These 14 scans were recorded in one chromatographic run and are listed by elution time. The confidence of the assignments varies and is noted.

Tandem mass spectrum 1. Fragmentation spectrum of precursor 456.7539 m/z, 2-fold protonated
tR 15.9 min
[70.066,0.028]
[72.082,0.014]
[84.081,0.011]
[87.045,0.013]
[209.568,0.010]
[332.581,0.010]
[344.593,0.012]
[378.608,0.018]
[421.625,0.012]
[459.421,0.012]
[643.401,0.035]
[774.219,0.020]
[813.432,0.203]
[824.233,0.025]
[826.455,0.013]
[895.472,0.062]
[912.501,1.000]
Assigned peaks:
643.401 → y6
912.501 → precursor
70.066 → imm(P)
72.082 → imm(V)
Peptide: GPDRARAAV (prob. 0.60)

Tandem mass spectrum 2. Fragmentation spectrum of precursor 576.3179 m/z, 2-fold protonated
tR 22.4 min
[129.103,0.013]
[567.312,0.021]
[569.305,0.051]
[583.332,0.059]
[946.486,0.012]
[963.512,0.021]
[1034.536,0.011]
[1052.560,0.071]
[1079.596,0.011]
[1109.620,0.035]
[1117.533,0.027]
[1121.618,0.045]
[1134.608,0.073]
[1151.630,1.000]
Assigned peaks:
583.332 → y5
569.305 → b5
963.512 → b8 +HTR
1034.536 → b9 +A
946.486 → b8-NH3
567.312 → precursor-H2O(2+)
1151.630 → precursor
Peptide: SPRLDHTRAV (prob. 0.90)
Bond coverage: 3 of 9
Protein match: Clathrin heavy chain 1 (CLTC, Q00610)

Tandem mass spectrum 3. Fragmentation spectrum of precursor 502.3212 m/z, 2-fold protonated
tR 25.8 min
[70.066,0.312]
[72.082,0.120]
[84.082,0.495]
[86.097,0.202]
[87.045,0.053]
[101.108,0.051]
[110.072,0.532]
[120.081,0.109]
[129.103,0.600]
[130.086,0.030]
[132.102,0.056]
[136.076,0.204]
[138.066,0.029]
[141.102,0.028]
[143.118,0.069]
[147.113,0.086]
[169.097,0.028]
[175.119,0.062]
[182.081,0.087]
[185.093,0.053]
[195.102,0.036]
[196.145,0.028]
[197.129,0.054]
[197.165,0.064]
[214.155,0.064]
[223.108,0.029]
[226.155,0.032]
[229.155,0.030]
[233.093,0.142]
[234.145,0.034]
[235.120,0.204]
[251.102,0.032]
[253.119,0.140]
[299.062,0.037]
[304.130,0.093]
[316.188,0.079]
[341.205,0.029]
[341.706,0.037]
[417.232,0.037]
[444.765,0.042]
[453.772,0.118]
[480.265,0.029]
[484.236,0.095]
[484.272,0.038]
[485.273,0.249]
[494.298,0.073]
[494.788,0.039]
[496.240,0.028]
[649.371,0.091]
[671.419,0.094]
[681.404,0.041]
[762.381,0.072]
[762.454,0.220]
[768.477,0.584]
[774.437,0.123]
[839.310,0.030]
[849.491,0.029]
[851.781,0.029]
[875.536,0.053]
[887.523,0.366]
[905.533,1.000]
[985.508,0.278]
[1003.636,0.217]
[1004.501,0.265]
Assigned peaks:
147.113 → y1 +K
234.145 → y2 +S
649.371 → y6
762.454 → y7 +L
875.536 → y8 +I
129.103 → y1-H2O
130.086 → y1-NH3
316.188 → y3-NH3
101.108 → a1
1003.636 → precursor
72.082 → imm(V)
84.082 → imm(K-NH3)
86.097 → imm(L/I)
Peptide: KILGKMVSK (prob. 0.90)
Bond coverage: 5 of 8
Protein match: Tumor necrosis factor alpha-induced protein 8 (TNFAIP8, O95379)

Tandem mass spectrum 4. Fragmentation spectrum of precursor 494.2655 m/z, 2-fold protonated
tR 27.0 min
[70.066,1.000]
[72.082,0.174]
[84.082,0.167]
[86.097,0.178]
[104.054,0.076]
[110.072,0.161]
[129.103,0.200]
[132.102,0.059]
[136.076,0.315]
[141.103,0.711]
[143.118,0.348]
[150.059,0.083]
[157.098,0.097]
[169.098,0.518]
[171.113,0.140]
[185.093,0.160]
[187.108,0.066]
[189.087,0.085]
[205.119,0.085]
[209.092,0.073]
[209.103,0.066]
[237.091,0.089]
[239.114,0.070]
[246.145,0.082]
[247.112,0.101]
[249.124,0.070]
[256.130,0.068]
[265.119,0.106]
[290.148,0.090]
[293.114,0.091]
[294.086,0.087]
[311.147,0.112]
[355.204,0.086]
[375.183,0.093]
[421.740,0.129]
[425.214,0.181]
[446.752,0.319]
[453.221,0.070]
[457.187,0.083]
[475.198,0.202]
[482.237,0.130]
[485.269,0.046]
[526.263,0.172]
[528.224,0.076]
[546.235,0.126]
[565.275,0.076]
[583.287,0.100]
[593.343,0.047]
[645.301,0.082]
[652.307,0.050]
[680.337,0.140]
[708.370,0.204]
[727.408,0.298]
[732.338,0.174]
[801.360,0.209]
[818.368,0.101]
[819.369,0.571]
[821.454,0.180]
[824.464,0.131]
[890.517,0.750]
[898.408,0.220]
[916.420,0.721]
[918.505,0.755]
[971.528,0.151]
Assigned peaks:
205.119 → y2 +SV
727.408 → y7
824.464 → y8 +P
187.108 → y2-H2O
355.204 → y7-H2O(2+)
485.269 → precursor-H2O(2+)
70.066 → imm(P)
72.082 → imm(V)
84.082 → imm(K-NH3)
110.072 → imm(H)
136.076 → imm(Y)
Peptide: YPHTVGKSV (prob. 0.90)
Bond coverage: 3 of 8
Protein match: HHIP-like protein 1 (HHIPL1, Q96JK4)
Probably co-isolated: APSSVAHTSM, charge 2, m/z 494.23; its peaks: y1 150.059, b2 169.098, y2 237.091, b3 256.130, y4 475.198, y5 546.235, y6 645.301, y7 732.338, y8 819.369, y9 916.420

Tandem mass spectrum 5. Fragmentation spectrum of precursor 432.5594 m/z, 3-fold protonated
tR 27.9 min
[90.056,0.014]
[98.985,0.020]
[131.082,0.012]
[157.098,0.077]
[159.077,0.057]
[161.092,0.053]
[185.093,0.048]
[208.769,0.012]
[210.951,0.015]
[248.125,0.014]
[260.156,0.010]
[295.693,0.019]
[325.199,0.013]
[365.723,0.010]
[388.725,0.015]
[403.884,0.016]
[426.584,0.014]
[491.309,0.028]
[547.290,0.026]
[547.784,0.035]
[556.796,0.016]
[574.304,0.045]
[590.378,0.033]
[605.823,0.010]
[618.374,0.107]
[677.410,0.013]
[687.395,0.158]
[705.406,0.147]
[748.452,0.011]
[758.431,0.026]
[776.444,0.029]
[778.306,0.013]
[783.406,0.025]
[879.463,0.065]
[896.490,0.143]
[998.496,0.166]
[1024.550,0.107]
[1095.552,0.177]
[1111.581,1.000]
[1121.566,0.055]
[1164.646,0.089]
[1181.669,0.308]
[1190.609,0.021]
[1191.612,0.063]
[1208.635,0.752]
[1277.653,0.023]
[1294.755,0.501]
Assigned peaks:
896.490 → y7
1024.550 → y8 +Q
1111.581 → y9 +S
1208.635 → y10 +P
185.093 → b2 +SP
879.463 → y7-NH3
547.290 → y9-H2O(2+)
547.784 → y9-NH3(2+)
1191.612 → y10-NH3
157.098 → a2
Peptide: SPSQPHRRMSL (prob. 0.90)
Bond coverage: 4 of 10
Protein match: GDH/6PGL endoplasmic bifunctional protein (H6PD, O95479)
Probably co-isolated: APRPPVSAA, charge 2, m/z 433.25; its peaks: y1 90.056, y2 161.092, y3 248.125, b3 325.199, b6 618.374, b7 705.406, b8 776.444

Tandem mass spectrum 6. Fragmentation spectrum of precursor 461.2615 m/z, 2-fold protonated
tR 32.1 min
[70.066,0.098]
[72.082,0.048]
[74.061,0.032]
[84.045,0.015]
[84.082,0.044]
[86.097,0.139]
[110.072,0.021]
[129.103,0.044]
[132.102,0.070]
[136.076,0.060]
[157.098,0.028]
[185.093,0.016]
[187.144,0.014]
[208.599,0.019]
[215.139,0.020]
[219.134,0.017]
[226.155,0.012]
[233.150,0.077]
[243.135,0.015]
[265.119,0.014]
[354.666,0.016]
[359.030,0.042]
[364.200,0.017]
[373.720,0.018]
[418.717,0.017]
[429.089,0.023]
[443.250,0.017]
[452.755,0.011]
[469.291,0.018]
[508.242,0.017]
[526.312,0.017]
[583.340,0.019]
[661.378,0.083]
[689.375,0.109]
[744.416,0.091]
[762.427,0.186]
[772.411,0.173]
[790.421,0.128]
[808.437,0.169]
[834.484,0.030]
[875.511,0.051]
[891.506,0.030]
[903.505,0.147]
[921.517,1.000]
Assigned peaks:
132.102 → y1 +L
233.150 → y2 +T
834.484 → y7
185.093 → b2 +SP
469.291 → b4 +RK
526.312 → b5 +G
689.375 → b6 +Y
790.421 → b7 +T
215.139 → y2-H2O
772.411 → b7-H2O
157.098 → a2
661.378 → a6
762.427 → a7
921.517 → precursor
70.066 → imm(P)
74.061 → imm(T)
84.082 → imm(K-NH3)
86.097 → imm(L/I)
136.076 → imm(Y)
Peptide: SPRKGYTL (prob. 0.99)
Bond coverage: 6 of 7
Protein match: Rap guanine nucleotide exchange factor 2 (RAPGEF2, Q9Y4G8)

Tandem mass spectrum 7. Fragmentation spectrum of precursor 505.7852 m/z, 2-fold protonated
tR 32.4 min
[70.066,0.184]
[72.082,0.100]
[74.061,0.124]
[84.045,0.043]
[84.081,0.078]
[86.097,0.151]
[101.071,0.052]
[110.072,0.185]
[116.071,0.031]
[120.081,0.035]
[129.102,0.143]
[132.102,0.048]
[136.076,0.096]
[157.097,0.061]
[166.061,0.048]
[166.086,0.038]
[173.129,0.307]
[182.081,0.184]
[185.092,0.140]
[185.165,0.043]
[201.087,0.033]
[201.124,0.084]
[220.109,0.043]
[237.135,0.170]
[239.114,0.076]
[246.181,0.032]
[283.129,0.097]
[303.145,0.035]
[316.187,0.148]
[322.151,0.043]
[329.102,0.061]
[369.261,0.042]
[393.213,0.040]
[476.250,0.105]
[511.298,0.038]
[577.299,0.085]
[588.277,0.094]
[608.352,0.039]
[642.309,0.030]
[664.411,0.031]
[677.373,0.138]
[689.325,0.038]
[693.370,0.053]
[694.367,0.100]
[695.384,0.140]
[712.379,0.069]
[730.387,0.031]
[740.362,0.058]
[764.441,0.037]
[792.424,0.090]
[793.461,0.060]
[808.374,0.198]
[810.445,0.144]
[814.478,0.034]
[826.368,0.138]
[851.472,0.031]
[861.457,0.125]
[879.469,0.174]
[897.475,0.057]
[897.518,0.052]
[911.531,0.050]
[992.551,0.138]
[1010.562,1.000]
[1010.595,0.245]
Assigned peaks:
132.102 → y1 +L
316.187 → y3 +PS
511.298 → b4
608.352 → b5 +P
695.384 → b6 +S
879.469 → b8 +PS
201.124 → y2-H2O
237.135 → b2-NH3
677.373 → b6-H2O
861.457 → b8-H2O
851.472 → a8
1010.562 → precursor
70.066 → imm(P)
84.045 → imm(E-H2O)
84.081 → imm(K-NH3)
86.097 → imm(L/I)
Peptide: RPKEPSPSL (prob. 0.98)
Bond coverage: 4 of 8
Protein match: Inactive phospholipase D5 (PLD5, Q8N7P1)

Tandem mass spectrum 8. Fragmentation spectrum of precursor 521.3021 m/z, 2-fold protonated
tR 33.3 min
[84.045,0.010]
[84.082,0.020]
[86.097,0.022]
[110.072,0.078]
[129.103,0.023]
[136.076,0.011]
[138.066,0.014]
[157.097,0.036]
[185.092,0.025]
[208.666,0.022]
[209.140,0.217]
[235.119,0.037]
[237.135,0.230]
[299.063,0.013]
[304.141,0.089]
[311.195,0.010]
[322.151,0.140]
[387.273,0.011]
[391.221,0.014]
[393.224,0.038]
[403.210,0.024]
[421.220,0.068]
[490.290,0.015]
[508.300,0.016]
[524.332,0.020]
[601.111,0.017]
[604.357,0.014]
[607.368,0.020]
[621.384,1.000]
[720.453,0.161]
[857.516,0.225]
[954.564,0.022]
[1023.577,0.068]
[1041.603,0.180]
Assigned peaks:
387.273 → y3 +RVL
524.332 → y4 +H
621.384 → y5 +P
311.195 → y5(2+)
720.453 → y6 +V
857.516 → y7 +H
954.564 → y8 +P
185.092 → b2 +SP
322.151 → b3 +H
421.220 → b4 +V
604.357 → y5-NH3
304.141 → b3-H2O
403.210 → b4-H2O
157.097 → a2
393.224 → a4
1041.603 → precursor
209.140 → internal HV-CO
235.119 → internal PH
237.135 → internal HV
391.221 → internal PHR
490.290 → internal VPHR
86.097 → imm(L/I)
110.072 → imm(H)
Peptide: SPHVPHRVL (prob. 0.99)
Bond coverage: 6 of 8
Protein match: Integrin beta-4 (ITGB4, P16144)

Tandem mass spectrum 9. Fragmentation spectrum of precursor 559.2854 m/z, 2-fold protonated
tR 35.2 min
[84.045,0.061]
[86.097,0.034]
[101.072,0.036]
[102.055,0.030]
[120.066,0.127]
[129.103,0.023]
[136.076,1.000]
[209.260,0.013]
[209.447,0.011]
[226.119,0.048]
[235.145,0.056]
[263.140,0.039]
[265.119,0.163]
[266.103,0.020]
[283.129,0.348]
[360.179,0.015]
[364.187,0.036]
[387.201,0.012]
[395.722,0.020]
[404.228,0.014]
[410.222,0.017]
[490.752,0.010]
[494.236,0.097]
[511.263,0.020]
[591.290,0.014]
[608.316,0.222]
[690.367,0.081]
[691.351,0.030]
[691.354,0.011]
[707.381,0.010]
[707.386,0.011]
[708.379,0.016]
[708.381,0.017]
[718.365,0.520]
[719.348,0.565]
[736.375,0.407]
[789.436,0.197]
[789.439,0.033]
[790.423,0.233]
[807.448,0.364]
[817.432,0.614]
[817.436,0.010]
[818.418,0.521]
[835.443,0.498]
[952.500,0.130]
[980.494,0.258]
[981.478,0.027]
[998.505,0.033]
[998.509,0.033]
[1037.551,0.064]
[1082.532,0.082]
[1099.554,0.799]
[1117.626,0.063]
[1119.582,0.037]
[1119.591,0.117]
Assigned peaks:
120.066 → y1 +T
283.129 → y2 +Y
226.119 → b2 +QP
511.263 → b4 +RE
608.316 → b5 +P
736.375 → b6 +Q
835.443 → b7 +V
998.505 → b8 +Y
102.055 → y1-H2O
265.119 → y2-H2O
364.187 → y3-H2O
494.236 → b4-NH3
591.290 → b5-NH3
718.365 → b6-H2O
719.348 → b6-NH3
360.179 → b6-NH3(2+)
817.432 → b7-H2O
818.418 → b7-NH3
980.494 → b8-H2O
981.478 → b8-NH3
490.752 → b8-H2O(2+)
101.072 → a1
708.379 → a6
807.448 → a7
235.145 → internal VY-CO
263.140 → internal VY
707.386 → internal PREPQV
84.045 → imm(E-H2O)
136.076 → imm(Y)
Peptide: QPREPQVYT (prob. 0.99)
Bond coverage: 6 of 8

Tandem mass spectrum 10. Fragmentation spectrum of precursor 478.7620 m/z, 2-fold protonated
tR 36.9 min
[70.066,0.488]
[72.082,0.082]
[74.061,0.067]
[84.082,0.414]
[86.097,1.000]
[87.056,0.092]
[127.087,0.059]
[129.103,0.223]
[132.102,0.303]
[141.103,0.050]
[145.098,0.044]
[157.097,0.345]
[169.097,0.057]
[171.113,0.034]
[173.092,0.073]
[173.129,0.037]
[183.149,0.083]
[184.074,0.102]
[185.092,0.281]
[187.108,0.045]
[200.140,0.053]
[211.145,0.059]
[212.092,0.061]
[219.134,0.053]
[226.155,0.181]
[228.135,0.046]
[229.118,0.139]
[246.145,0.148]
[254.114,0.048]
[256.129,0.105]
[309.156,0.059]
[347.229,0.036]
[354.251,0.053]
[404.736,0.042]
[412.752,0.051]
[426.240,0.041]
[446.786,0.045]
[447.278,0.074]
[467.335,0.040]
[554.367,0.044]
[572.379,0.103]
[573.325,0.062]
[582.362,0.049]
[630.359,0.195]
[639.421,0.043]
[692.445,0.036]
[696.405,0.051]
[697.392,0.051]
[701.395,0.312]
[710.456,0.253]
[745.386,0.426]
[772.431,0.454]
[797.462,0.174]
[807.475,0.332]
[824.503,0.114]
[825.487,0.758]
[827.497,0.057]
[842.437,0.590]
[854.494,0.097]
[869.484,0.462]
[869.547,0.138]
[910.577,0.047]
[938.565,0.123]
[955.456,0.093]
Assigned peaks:
132.102 → y1 +L
219.134 → y2 +S
630.359 → y6
701.395 → y7 +A
772.431 → y8 +A
869.484 → y9 +P
185.092 → b2 +SP
256.129 → b3 +A
426.240 → y9-H2O(2+)
309.156 → b4-H2O
157.097 → a2
228.135 → a3
141.103 → internal PA-CO
145.098 → internal AT-CO
169.097 → internal PA
173.092 → internal AT
70.066 → imm(P)
74.061 → imm(T)
86.097 → imm(L/I)
Peptide: SPAATRGPSL (prob. 0.99)
Bond coverage: 6 of 9
Protein match: 3'-5' exoribonuclease HELZ2 (HELZ2, Q9BYK8)
Probably co-isolated: KPKIATANL, charge 2, m/z 478.30; its peaks: b2 226.155, y2 246.145, b3 354.251, b4 467.335, b6 639.421, b7 710.456, b8 824.503, y8 827.497

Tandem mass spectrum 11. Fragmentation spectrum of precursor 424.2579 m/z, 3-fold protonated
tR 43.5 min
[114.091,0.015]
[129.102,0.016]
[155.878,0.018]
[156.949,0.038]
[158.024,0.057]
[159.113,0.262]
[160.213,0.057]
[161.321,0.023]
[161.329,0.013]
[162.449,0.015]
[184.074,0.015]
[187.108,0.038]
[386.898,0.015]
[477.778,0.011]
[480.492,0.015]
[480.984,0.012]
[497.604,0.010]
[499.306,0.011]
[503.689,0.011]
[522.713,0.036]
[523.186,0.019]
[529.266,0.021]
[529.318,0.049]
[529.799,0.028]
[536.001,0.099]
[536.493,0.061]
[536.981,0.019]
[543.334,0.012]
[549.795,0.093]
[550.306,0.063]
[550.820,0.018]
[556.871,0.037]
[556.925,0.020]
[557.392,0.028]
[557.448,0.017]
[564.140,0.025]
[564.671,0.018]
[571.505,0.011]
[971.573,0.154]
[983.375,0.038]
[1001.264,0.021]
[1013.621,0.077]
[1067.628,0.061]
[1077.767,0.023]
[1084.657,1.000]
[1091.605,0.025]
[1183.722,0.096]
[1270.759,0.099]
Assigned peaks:
1013.621 → y8
1084.657 → y9 +A
1183.722 → y10 +V
187.108 → b2 +SV
114.091 → y1-H2O
1067.628 → y9-NH3
159.113 → a2
1270.759 → precursor
Peptide: SVAKERARLQL (prob. 0.90)
Bond coverage: 3 of 10
Protein match: Prelamin-A/C (LMNA, P02545)

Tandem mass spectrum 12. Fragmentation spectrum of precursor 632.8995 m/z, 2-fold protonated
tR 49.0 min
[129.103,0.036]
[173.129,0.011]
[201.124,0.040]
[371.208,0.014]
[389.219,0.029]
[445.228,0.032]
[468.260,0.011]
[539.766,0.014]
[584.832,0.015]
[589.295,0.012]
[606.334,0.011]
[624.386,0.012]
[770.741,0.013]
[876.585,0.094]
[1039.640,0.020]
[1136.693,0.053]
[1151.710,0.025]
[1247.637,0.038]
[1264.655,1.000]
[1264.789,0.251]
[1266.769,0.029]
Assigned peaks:
876.585 → y7
1039.640 → y8 +Y
1136.693 → y9 +P
389.219 → b3 +KPY
371.208 → b3-H2O
468.260 → b4-H2O
624.386 → precursor-NH3(2+)
1264.789 → precursor
Peptide: KPYPLHRIKL (prob. 0.90)
Bond coverage: 3 of 9
Protein match: Legumain (LGMN, Q99538)

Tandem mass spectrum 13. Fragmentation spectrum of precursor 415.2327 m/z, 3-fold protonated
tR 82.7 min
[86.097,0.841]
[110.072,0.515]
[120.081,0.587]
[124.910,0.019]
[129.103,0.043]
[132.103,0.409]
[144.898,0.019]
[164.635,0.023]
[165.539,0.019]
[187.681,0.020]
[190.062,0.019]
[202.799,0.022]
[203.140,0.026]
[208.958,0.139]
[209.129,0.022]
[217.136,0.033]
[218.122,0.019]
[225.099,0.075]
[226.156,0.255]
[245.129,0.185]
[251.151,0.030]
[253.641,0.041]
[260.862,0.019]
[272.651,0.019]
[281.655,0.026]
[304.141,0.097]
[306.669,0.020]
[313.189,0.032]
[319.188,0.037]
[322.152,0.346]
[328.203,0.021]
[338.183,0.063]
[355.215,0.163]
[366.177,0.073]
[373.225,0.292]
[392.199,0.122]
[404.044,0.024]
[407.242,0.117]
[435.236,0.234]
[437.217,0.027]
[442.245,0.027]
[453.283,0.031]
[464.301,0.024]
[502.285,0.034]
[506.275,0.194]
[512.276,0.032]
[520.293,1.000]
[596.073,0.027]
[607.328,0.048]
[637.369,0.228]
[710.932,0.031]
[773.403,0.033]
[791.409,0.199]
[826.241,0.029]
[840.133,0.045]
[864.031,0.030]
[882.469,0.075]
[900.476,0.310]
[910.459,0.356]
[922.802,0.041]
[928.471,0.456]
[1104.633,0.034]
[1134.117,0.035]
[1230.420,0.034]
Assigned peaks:
132.103 → y1 +L
203.140 → y2 +A
453.283 → y4 +HI
637.369 → y6 +PS
319.188 → y6(2+)
226.156 → b2 +KP
373.225 → b3 +F
520.293 → b4 +F
607.328 → b5 +S
791.409 → b7 +PS
928.471 → b8 +H
209.129 → b2-NH3
355.215 → b3-H2O
502.285 → b4-H2O
773.403 → b7-H2O
910.459 → b8-H2O
512.276 → b9-H2O(2+)
900.476 → a8
217.136 → internal PF-CO
225.099 → internal SH
245.129 → internal PF
251.151 → internal HI
304.141 → internal PSH-H2O
322.152 → internal PSH
338.183 → internal SHI
392.199 → internal PFF
435.236 → internal PSHI
506.275 → internal PSHIA
86.097 → imm(L/I)
110.072 → imm(H)
120.081 → imm(F)
Peptide: KPFFSPSHIAL (prob. 0.99)
Bond coverage: 8 of 10
Protein match: Asporin (ASPN, Q9BXN1)

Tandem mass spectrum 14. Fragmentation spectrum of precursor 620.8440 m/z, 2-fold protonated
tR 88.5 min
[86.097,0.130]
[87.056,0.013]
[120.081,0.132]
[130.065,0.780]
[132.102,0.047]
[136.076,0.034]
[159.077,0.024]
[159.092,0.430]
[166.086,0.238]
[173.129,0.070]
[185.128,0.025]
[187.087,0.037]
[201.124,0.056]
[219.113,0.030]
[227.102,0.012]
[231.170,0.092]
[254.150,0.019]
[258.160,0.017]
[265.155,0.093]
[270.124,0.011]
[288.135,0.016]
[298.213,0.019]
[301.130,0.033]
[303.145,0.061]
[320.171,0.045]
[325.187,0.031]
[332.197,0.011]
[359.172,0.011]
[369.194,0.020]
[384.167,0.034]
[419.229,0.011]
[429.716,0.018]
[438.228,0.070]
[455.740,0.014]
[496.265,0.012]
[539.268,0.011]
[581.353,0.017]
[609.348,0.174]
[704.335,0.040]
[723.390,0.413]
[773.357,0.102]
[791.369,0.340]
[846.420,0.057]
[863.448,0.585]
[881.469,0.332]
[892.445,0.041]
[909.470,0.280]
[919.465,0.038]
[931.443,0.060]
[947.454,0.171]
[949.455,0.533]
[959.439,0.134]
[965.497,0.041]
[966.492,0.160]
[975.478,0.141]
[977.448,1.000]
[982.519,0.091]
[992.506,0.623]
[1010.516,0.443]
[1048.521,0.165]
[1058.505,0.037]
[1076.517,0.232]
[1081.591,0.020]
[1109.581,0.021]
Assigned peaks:
132.102 → y1 +L
231.170 → y2 +V
496.265 → b4
609.348 → b5 +I
723.390 → b6 +N
909.470 → b7 +W
1010.516 → b8 +T
1109.581 → b9 +V
892.445 → b7-NH3
992.506 → b8-H2O
87.056 → a1
581.353 → a5
881.469 → a7
982.519 → a8
1081.591 → a9
86.097 → imm(L/I)
159.092 → imm(W)
Peptide: NPRQINWTVL (prob. 0.99)
Bond coverage: 6 of 9
Protein match: Large ribosomal subunit protein eL24 (RPL24, P83731)

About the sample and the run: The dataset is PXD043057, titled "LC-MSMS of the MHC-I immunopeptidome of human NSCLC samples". Source species: Homo sapiens. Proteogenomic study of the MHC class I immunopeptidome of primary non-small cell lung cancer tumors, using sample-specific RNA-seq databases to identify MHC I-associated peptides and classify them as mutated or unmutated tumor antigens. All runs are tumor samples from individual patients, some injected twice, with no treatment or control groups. Sample conditions: material: lung tumor tissue; clinical group: non-small cell lung carcinoma; extract: MHC class I immunoprecipitation (W6/32), eluted peptides. Prep note: protease digestion skipped. Instrument used: orbitrap.